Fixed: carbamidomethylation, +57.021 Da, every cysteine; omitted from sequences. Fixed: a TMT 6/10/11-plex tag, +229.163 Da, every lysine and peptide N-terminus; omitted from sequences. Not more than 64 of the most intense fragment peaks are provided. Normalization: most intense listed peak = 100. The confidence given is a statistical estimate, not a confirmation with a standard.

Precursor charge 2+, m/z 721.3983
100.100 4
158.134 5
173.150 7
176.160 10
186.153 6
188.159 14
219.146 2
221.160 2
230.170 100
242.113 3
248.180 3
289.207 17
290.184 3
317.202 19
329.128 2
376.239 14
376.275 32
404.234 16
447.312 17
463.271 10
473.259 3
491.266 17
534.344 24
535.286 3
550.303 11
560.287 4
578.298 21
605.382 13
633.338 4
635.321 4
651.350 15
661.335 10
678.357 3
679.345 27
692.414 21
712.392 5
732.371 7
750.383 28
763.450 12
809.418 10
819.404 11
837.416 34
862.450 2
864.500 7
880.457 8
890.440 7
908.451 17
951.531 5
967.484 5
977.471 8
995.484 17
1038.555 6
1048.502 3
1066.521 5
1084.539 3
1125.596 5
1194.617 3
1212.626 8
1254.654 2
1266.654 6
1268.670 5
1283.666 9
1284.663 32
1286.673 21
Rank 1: SSSSTASASAK (0.99)
Monoisotopic mass: 1440.7826 Da; Intensity explained: 78%; Bonds covered: 10 of 10; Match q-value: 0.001; Protein: Hydroxyacyl-coenzyme A dehydrogenase, mitochondrial (HADH, Q16836); Observed mass: 1440.782 Da; Termini: one end was not made by the enzyme; Stretches of unproven order: none
Explained peaks:
100.100 4 ?
158.134 5 ?
173.150 7 ?
176.160 10 ?
186.153 6 ?
188.159 14 ?
219.146 2 ?
221.160 2 ?
230.170 100 cleaved tag
242.113 3 ?
248.180 3 ?
289.207 17 a(1)+
290.184 3 ?
317.202 19 b(1)+
329.128 2 ?
376.239 14 a(2)+
376.275 32 y(1)+
404.234 16 b(2)+
447.312 17 y(2)+
463.271 10 a(3)+
473.259 3 b(3)-H2O+
491.266 17 b(3)+
534.344 24 y(3)+
535.286 3 ?
550.303 11 a(4)+
560.287 4 b(4)-H2O+
578.298 21 b(4)+
605.382 13 y(4)+
633.338 4 ?
635.321 4 ?
651.350 15 a(5)+
661.335 10 b(5)-H2O+
678.357 3 ?
679.345 27 b(5)+
692.414 21 y(5)+
712.392 5 prec-H2O++
732.371 7 b(6)-H2O+
750.383 28 b(6)+
763.450 12 y(6)+
809.418 10 a(7)+
819.404 11 b(7)-H2O+
837.416 34 b(7)+
862.450 2 ?
864.500 7 y(7)+
880.457 8 a(8)+
890.440 7 b(8)-H2O+
908.451 17 b(8)+
951.531 5 y(8)+
967.484 5 a(9)+
977.471 8 b(9)-H2O+
995.484 17 b(9)+
1038.555 6 y(9)+
1048.502 3 b(10)-H2O+
1066.521 5 b(10)+
1084.539 3 ?
1125.596 5 y(10)+
1194.617 3 ?
1212.626 8 ?
1254.654 2 ?
1266.654 6 ?
1268.670 5 ?
1283.666 9 ?
1284.663 32 ?
1286.673 21 ?

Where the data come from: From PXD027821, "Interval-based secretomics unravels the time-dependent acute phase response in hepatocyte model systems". Source organism: Homo sapiens. The sample: material: secretome (cell culture supernatant). Cleaved with trypsin. The instrument used was Q Exactive.